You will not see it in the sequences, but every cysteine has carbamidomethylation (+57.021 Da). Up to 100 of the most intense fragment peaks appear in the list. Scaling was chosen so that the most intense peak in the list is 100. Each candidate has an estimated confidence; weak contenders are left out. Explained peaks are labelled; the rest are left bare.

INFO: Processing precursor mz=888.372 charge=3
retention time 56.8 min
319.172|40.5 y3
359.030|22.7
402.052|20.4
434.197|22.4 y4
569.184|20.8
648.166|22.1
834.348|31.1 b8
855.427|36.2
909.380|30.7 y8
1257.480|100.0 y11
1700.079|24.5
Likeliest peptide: VMCEASGVPTNM(ox)ICGMACMLDSGR (tentative)

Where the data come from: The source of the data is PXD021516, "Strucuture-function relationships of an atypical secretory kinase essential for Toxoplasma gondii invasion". The sample is from Toxoplasma gondii GT1. The proteins underwent trypsin digestion. Instrument for these spectra: Q Exactive Plus.